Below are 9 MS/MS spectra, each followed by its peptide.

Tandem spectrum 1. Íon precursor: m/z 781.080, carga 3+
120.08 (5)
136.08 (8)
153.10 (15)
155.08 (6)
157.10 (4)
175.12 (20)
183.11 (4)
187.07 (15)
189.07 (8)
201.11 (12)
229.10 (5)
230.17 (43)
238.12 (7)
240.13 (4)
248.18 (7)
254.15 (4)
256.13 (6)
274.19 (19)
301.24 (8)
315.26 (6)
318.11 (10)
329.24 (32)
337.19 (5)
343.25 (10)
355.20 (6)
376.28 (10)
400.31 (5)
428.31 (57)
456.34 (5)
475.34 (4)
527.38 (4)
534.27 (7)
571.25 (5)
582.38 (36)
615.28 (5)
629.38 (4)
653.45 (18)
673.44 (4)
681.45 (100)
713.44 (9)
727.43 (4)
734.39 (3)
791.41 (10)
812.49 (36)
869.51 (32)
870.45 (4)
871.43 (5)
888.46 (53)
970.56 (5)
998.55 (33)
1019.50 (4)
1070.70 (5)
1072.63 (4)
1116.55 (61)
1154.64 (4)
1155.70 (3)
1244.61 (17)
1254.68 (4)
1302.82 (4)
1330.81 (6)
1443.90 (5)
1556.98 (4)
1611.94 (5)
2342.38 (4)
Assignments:
y1 175.12
intact tag 230.17
internal PGT-18 238.12
internal PGT 256.13
y2 274.19
a1 315.26
b1 343.25
internal PGTV 355.20
y4 534.27
internal PGTVME 615.28
y6 734.39
y7 791.41
y8-18 870.45
y8-17 871.43
y8 888.46
y9 1019.50
y10 1116.55
y12 1244.61
Suggested sequence: (+229.16)-INP(+15.99)GAVGELGAPMPGTVMEVR selected as M+1 (probable)
Theoretical neutral mass: 2339.2180 Da; Bond coverage: 10 of 20; Neutral mass: 2340.218 Da (M+1 peak)

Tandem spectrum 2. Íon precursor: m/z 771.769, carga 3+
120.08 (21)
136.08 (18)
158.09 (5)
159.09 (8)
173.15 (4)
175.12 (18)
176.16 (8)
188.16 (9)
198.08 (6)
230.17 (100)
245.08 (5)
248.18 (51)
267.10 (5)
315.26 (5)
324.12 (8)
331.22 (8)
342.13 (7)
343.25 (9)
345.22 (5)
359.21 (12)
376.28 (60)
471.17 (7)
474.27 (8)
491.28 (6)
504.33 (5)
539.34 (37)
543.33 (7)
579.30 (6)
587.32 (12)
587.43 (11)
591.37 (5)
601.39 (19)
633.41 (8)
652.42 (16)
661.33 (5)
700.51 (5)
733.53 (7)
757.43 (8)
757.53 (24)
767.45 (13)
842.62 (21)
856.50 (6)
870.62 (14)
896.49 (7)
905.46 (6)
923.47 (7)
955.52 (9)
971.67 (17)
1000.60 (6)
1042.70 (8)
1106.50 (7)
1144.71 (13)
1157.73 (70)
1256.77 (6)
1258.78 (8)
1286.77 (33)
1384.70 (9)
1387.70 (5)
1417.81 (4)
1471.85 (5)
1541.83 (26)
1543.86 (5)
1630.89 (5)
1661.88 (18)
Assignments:
imm Y 136.08
intact tag 230.17
y1 376.28
y2 539.34
b1 587.43
y3 652.42
b2 700.51
b3 757.53
a4 842.62
b4 870.62
b5 971.67
b6 1042.70
b7 1157.73
b11 1661.88
Suggested sequence: (+229.16)-K(+229.16)LGITADDMEEIYK(+229.16) (confident)
Theoretical neutral mass: 2312.2906 Da; Bond coverage: 10 of 13; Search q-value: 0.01; Neutral mass: 2312.285 Da

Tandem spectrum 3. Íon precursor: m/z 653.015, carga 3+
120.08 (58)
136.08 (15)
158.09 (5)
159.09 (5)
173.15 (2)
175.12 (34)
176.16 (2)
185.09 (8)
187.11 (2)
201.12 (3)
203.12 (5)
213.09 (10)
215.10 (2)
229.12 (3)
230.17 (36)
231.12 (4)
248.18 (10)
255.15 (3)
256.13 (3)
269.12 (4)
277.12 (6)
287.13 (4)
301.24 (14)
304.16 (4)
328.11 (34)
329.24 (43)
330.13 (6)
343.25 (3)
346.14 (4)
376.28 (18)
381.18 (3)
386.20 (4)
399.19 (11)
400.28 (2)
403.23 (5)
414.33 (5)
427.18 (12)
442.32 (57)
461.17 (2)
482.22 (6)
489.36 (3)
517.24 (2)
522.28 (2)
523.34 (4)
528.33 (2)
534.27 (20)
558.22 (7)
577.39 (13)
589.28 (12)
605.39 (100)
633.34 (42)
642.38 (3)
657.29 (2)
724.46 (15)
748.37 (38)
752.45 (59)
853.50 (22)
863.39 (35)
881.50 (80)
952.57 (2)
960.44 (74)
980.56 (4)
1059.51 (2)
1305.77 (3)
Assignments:
imm F 120.08
imm Y 136.08
y1-17 158.09
y1 175.12
internal PD-28 185.09
internal EV-28 201.12
internal VM-28 203.12
internal PD 213.09
internal EV 229.12
intact tag 230.17
internal VM 231.12
internal FE 277.12
y2-17 287.13
a1 301.24
y2 304.16
b1 329.24
y3-17 386.20
y3 403.23
a2 414.33
b2 442.32
y4-17 517.24
y4 534.27
a3 577.39
b3 605.39
y5 633.34
a4 724.46
b4 752.45
a5 853.50
b5 881.50
a6 952.57
b6 980.56
Suggested sequence: (+229.16)-VLYFEVPDEVMVER selected as M+3 (probable) or (+229.16)-VLYFEVPEDVMVER selected as M+3 (unlikely)
The peaks leave doubt about the order of one residue pair.
Theoretical neutral mass: 1953.0120 Da; Bond coverage: 11 of 13; Neutral mass: 1956.023 Da (M+3 peak)

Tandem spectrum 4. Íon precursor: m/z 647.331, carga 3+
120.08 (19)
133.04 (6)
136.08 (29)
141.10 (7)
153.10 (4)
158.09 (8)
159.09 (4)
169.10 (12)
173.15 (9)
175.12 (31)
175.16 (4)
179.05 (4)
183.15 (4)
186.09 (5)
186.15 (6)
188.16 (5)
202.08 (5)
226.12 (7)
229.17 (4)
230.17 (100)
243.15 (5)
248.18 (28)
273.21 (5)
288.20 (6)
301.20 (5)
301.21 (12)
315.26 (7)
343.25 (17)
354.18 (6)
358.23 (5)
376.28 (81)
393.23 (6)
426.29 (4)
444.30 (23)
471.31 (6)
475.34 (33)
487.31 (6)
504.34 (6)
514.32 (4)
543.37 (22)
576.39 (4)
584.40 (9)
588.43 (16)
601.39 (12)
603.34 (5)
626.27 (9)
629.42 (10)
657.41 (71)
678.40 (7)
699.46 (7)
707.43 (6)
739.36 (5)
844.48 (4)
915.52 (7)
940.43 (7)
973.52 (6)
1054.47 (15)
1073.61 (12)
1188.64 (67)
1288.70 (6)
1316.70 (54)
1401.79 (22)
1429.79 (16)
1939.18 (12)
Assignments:
imm C(cam) 133.04
imm Y 136.08
y1-17 158.09
y1 175.12
intact tag 230.17
a1 315.26
b1 343.25
b2-18 426.29
b2 444.30
b3 543.37
y4 626.27
a4 629.42
b4 657.41
y5 739.36
y7 940.43
y8 1054.47
Suggested sequence: (+229.16)-LTVNPMNSNIC(+57.02)QYR selected as M+1 (confident)
Theoretical neutral mass: 1937.9654 Da; Bond coverage: 9 of 13; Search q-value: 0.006; Neutral mass: 1938.971 Da (M+1 peak)

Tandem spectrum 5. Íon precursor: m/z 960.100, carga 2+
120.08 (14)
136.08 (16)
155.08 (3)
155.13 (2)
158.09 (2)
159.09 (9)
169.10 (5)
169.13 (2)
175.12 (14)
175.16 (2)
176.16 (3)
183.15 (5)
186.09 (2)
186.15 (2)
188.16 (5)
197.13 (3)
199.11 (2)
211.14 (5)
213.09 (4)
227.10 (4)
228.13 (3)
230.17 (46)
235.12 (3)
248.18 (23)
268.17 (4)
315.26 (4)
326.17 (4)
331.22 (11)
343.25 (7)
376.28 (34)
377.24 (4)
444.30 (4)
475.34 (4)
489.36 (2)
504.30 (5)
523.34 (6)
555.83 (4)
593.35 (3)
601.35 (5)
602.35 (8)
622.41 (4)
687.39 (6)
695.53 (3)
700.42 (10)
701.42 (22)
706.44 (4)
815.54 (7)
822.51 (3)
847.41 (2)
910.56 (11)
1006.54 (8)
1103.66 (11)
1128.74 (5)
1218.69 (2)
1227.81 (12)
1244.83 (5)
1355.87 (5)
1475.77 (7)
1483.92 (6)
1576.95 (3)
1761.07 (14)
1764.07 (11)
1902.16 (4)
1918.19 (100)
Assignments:
imm F 120.08
y1-17 158.09
y1 175.12
intact tag 230.17
a1 315.26
b1 343.25
b3 815.54
y9 1103.66
b6 1128.74
y10 1218.69
b7 1227.81
b8 1355.87
b9 1483.92
parent 1918.19
Suggested sequence: (+229.16)-LK(+229.16)DSLLVQQLFR selected as M+1 (confident)
Theoretical neutral mass: 1917.1817 Da; Bond coverage: 8 of 11; Neutral mass: 1918.185 Da (M+1 peak)

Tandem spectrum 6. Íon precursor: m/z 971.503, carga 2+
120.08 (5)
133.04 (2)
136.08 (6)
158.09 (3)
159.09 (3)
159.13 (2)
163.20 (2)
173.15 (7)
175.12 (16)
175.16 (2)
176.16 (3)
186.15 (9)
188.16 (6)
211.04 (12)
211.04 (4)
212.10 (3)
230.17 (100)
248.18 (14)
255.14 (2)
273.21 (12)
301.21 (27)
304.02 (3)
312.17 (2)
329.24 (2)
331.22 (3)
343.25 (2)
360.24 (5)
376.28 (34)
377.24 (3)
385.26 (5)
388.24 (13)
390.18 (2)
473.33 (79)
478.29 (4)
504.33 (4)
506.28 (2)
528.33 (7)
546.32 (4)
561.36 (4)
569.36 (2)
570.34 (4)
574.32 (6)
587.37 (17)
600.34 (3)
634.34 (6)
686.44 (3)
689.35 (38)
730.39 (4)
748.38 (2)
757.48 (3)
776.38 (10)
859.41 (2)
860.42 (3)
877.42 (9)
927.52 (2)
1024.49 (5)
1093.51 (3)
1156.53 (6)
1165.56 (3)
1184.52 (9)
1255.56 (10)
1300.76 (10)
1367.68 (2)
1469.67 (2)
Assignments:
imm F 120.08
imm C(cam) 133.04
imm W 159.09
internal NP 212.10
intact tag 230.17
a1 273.21
b1 301.21
a2 360.24
y1 376.28
b2 388.24
y2 473.33
a3 546.32
y3-18 569.36
y3-17 570.34
b3 574.32
y3 587.37
y4 686.44
b4 689.35
a5 748.38
y5 757.48
b5 776.38
b6-18 859.41
b6-18 M+1 860.42
b6 877.42
b7 1024.49
a8 1156.53
b8 1184.52
b9 1255.56
y10 1367.68
Suggested sequence: (+229.16)-ASWDSTFC(+57.02)AVNPK(+229.16) selected as M+1 (confident)
Theoretical neutral mass: 1939.9868 Da; Bond coverage: 12 of 12; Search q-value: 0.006; Neutral mass: 1940.991 Da (M+1 peak)

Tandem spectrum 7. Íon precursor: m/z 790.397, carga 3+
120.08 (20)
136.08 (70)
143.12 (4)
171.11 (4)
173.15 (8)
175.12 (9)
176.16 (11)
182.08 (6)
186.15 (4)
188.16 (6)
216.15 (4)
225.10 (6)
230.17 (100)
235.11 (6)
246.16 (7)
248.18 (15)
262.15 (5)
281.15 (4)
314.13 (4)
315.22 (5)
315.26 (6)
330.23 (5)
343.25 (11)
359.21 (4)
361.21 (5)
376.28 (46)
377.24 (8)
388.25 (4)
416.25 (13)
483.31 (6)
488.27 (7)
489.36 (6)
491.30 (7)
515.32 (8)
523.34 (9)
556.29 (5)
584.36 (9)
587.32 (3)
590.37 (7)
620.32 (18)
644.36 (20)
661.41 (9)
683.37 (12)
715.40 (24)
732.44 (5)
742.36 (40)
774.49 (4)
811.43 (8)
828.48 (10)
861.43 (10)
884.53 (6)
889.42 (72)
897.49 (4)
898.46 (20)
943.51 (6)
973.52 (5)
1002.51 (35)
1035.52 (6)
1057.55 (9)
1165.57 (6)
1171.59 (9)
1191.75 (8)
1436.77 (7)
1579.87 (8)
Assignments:
imm F 120.08
imm Y 136.08
intact tag 230.17
y1 376.28
a1 388.25
b1 416.25
b2 515.32
y2 523.34
b3 644.36
y3 683.37
b4 715.40
y4 811.43
b5 828.48
y5 898.46
b6 943.51
y6 1035.52
b7 1057.55
b8 1171.59
Suggested sequence: (+229.16)-WVEALN(+0.98)NNYHSQC(+57.02)FK(+229.16) (probable) or (+229.16)-WVEALNN(+0.98)NYHSQC(+57.02)FK(+229.16) (unlikely)
The fragments leave the site open.
Theoretical neutral mass: 2368.1676 Da; Bond coverage: 14 of 14; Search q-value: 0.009; Neutral mass: 2368.169 Da

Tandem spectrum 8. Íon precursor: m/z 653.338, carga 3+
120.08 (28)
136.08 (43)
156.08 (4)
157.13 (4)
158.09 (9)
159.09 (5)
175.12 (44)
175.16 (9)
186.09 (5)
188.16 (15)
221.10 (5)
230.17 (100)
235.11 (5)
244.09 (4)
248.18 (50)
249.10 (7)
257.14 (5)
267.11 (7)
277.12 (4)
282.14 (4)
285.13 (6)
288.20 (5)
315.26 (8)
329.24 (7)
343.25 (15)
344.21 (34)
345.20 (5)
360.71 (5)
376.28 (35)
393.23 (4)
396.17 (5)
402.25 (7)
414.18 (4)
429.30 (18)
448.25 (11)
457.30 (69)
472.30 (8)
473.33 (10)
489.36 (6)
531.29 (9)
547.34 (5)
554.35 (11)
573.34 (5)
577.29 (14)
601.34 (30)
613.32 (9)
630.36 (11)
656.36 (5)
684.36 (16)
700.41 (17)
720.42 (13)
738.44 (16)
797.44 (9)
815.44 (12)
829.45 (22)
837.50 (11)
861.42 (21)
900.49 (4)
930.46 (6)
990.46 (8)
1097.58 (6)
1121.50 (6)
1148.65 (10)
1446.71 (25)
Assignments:
imm F 120.08
y1-17 158.09
y1 175.12
intact tag 230.17
internal PPS 282.14
b1 344.21
internal EHF-18 396.17
internal EHF 414.18
a2 429.30
y4 448.25
b2 457.30
b3 554.35
y5 577.29
b5-18 720.42
b5 738.44
b6 837.50
y7 861.42
y8 990.46
b8 1097.58
y9 1121.50
Suggested sequence: (+229.16)-NLPPSVMEHFETATR (confident)
Theoretical neutral mass: 1956.9930 Da; Bond coverage: 10 of 14; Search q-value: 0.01; Neutral mass: 1956.992 Da

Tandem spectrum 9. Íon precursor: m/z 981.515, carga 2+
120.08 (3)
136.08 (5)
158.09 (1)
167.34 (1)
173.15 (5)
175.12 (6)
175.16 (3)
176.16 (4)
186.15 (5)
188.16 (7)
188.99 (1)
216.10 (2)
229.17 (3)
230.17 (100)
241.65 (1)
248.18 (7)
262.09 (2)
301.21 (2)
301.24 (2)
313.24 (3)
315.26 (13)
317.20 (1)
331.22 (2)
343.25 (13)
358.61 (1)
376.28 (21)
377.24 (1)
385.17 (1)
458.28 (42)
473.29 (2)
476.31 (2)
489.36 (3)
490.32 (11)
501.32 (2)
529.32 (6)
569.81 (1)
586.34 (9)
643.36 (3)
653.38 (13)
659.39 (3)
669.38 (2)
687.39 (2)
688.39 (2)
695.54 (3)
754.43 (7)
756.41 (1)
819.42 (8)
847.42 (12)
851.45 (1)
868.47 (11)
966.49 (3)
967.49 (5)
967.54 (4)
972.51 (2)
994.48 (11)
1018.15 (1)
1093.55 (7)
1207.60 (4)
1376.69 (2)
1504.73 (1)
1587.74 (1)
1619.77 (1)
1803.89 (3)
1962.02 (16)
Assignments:
imm F 120.08
imm Y 136.08
internal NT 216.10
intact tag 230.17
internal TC(+57.02) 262.09
a1 315.26
b1 343.25
y1 376.28
b2 458.28
y2-17 473.29
y2 490.32
a3 501.32
b3 529.32
b4 586.34
y3 653.38
a5 659.39
b5-18 669.38
b5 687.39
b5 M+1 688.39
y4 754.43
a6 819.42
b6 847.42
y5-17 851.45
y5 868.47
a7 966.49
a7 M+1 967.49
y6 967.54
b7 994.48
b8 1093.55
b9 1207.60
Suggested sequence: (+229.16)-LDAGTC(+57.02)FVNTYNK(+229.16) selected as M+1 (confident)
Theoretical neutral mass: 1960.0130 Da; Bond coverage: 12 of 12; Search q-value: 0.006; Neutral mass: 1961.015 Da (M+1 peak)

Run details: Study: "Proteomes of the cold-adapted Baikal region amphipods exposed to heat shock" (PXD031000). Enzyme: trypsin. The experiment used Q Exactive as its mass spectrometer. Charge deconvolution was applied to those fragments whose charge was readable.